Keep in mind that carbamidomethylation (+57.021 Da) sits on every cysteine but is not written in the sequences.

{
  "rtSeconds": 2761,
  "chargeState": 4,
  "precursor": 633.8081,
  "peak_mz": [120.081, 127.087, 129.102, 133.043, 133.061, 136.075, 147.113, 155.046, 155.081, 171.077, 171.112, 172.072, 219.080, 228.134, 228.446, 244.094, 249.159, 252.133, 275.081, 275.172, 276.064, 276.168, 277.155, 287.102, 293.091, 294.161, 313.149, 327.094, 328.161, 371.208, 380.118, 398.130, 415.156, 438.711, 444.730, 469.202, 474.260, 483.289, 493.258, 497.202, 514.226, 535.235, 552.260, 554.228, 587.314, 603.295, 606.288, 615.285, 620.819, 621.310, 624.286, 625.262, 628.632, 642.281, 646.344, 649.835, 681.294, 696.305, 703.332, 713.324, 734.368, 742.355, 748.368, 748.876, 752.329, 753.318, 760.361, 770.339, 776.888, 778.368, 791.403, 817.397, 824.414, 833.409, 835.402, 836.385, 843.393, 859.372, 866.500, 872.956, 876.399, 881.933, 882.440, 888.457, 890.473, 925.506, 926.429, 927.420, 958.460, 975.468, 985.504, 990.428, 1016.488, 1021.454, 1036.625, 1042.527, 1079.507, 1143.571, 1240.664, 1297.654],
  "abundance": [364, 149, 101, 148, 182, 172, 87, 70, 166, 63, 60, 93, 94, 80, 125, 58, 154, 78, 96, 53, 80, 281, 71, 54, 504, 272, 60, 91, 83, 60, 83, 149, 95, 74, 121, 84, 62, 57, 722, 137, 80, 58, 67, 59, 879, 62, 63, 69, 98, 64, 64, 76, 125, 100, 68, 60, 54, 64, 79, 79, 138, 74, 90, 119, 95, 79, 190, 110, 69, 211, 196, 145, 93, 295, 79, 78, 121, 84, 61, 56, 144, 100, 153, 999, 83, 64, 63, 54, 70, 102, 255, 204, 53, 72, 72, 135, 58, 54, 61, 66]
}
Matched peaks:
m/z 147.11: y1 +K
m/z 275.17: y3 +GA
m/z 474.26: y6 +GAA
m/z 587.31: y7 +P(+15.99)
m/z 294.16: y7^2+
m/z 791.40: y9 +GF
m/z 888.46: y10 +P
m/z 444.73: y10^2+
m/z 985.50: y11 +P
m/z 493.26: y11^2+
m/z 1042.53: y12 +G
m/z 1143.57: y13 +T
m/z 620.82: y14^2+ +P
m/z 1297.65: y15 +G
m/z 748.37: y17^2+ +PT
m/z 776.89: y18^2+ +G
m/z 833.41: y19^2+ +P(+15.99)
m/z 881.93: y20^2+ +P
m/z 172.07: b2 +GN
m/z 287.10: b3 +D
m/z 415.16: b5 +GA
m/z 514.23: b6 +V
m/z 642.28: b8 +GA
m/z 713.32: b9 +A
m/z 770.34: b10 +G
m/z 129.10: y1-H2O
m/z 824.41: y19-H2O^2+
m/z 155.05: b2-NH3
m/z 327.09: b4-NH3
m/z 398.13: b5-NH3
m/z 497.20: b6-NH3
m/z 554.23: b7-NH3
m/z 625.26: b8-NH3
m/z 696.31: b9-NH3
m/z 752.33: b10-H2O
m/z 753.32: b10-NH3
m/z 127.09: internal GP-CO
m/z 155.08: internal GP
m/z 171.08: internal P(+15.99)G
m/z 171.11: internal AV
m/z 228.13: internal GAV
m/z 244.09: internal DGA
m/z 252.13: internal GPP
m/z 313.15: internal GPTG
m/z 120.08: immonium F
m/z 748.88: y17^2+ isotope
m/z 882.44: y20^2+ isotope
Best match: GNDGAVGAAGPP(+15.99)GPTGPTGPPGFP(+15.99)GAAGAK (good, 85%)
PTMs: oxidation on P12 and oxidation on P24
Elemental formula: C109H166N32O38
Bonds covered: 21 of 29
Protein match: Collagen alpha-1(I) chain (Col1a1, P02454)
Position in protein: 312-341
Taxon: Rattus norvegicus
Neutral mass: 2531.203 Da

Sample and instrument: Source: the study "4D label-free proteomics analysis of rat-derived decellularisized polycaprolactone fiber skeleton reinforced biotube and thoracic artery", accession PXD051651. The sample was prepared from Rattus norvegicus. Decellularized scaffolds trypsin-digested; peptides separated on EASY-nLC 1000 nano-UHPLC, NSI ionization, analysed label-free (4D) on Orbitrap Exploris 480. Proteolysis: trypsin. Spectra were acquired by HCD fragmentation.